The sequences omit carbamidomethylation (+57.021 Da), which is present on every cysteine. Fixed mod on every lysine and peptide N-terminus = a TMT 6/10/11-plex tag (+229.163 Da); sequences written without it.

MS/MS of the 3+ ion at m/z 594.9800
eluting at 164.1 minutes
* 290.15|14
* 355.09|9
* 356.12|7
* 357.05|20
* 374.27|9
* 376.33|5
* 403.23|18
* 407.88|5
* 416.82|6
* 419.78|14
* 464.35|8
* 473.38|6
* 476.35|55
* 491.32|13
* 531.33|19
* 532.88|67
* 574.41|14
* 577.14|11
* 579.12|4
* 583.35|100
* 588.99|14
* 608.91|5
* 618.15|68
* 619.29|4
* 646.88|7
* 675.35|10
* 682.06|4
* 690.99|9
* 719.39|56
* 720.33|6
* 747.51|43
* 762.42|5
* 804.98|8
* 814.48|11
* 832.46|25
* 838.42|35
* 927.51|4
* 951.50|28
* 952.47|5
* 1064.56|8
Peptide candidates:
1. GDLCYLLTSQIDR (confident)
Modified residues: only the fixed ones | Error: -0.2 ppm | Explained intensity: 88% | Bonds covered: 9 of 12 | From protein: Guanine nucleotide exchange protein SMCR8 (SMCR8, Q8TEV9) | Protein positions: 347-359 | Precursor neutral mass: 1781.918 Da
Ions assigned:
| m/z | ion |
|---|---|
| 290.15 | y2 |
| 374.27 | a2 |
| 403.23 | y3 |
| 407.88 | y7-H2O++ |
| 416.82 | y7++ |
| 419.78 | b5++ |
| 464.35 | y8-H2O++ |
| 473.38 | y8++ |
| 476.35 | b6++ |
| 531.33 | y4 |
| 532.88 | b7++ |
| 574.41 | b8-H2O++ |
| 583.35 | b8++ |
| 588.99 | precursor-H2O+++ |
| 618.15 | y5 or b9-H2O++ |
| 675.35 | b4 |
| 682.06 | b10-H2O++ |
| 690.99 | b10++ |
| 719.39 | y6 |
| 720.33 | y6 M+1 |
| 747.51 | b11++ |
| 804.98 | b12++ |
| 814.48 | y7-H2O |
| 832.46 | y7 |
| 838.42 | b5 |
| 927.51 | y8-H2O |
| 951.50 | b6 |
| 952.47 | b6 M+1 |
| 1064.56 | b7 |

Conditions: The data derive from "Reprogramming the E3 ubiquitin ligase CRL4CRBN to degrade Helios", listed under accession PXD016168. Sample species: Homo sapiens. Recorded for this sample: run type: fraction series; strain: Jurkat; material: cells; health: T-cell acute lymphoblastic leukemia cell line; time: 4 hours; tmt channels: vehicle (DMSO) x3, ALV1 1 µM, ALV2 1 µM; fraction: 7. Digestion protease: trypsin. The instrument in this experiment was Orbitrap Fusion Lumos; ions were fragmented by CID. Fragment m/z values are accurate only to about 0.5.